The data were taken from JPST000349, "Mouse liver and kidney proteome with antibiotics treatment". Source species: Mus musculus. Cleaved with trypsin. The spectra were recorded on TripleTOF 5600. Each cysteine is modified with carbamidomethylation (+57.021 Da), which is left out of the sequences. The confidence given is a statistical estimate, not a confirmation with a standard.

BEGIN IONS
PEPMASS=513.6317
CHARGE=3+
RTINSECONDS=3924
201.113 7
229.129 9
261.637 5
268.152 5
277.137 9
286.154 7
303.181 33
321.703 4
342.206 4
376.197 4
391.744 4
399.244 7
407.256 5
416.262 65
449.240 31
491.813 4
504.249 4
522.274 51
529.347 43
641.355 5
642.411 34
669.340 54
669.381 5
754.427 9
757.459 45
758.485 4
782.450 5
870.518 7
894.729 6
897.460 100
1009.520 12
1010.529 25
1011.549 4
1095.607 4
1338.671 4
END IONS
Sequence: RHLDFLDILLGAR
Match confidence: confident
Modifications: none
Calculated monoisotopic mass: 1537.8729 Da
Matched intensity: 78%
Bonds covered: 8 of 12
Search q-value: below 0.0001
From protein: Cytochrome P450 4B1 (Cyp4b1, Q64462)
Position in protein: 281-293
Species: Mus musculus
Order not fixed by the main ion series: R1-L3, G11-R13
Interpreted peaks: b7 897.460 | y4 416.262 | b5 669.340 | b4 522.274 | y7 757.459 | y5 529.347 | y3 303.181 | b7++ 449.240 | b8 1010.529 | y2-NH3 229.129 | b2-NH3 277.137 | y3-NH3 286.154 | a5 641.355 | b3 407.256 | internal-LDI 342.206